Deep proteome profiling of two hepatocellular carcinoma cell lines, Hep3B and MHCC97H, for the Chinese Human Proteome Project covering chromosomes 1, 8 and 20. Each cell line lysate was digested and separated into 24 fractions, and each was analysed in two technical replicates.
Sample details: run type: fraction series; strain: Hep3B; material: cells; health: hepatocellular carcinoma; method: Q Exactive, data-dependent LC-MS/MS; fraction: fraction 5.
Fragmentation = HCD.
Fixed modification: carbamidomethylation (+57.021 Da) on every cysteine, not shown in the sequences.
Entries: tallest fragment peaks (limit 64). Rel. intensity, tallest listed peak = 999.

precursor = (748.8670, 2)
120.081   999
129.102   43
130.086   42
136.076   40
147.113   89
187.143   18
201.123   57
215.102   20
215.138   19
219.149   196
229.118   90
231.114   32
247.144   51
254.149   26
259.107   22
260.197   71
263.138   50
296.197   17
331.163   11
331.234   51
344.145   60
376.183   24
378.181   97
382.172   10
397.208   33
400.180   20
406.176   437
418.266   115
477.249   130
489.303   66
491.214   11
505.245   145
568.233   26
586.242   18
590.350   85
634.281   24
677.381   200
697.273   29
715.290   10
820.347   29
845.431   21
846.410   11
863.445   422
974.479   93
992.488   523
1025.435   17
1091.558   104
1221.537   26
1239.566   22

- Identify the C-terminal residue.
  Lysine, K.

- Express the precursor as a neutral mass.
  1495.719 Da, i.e. (m/z − 1.00728) × 2.

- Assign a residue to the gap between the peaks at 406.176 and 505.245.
  The gap equals 99.069 and corresponds to valine (V), which has a residue mass of 99.068.

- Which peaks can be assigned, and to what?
  y1 +K 147.113, y2 +L 260.197, y3 +A 331.234, y4 +S 418.266, y5 +A 489.303, y6 +T 590.350, y7 +S 677.381, y9 +DA 863.445, y10 +E 992.488, y11 +V 1091.558, b2 +[-17.0265]-QF 259.107, b3 +F 406.176, b4 +V 505.245, b5 +E 634.281, b7 +DA 820.347, y1-H2O 129.102, y1-NH3 130.086, y9-H2O 845.431, y10-H2O 974.479, a2 231.114, a3 378.181, a4 477.249, VE-CO internal 201.123, FV-CO internal 219.149, VE internal 229.118, FV internal 247.144, ASTA internal 331.163, VED internal 344.145, FVE internal 376.183, FVED internal 491.214, F immonium 120.081

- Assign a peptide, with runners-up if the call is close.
  [-17.0265]-QFFVEDASTASALK [high]

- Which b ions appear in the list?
  b2, b3, b4, b5 and b7.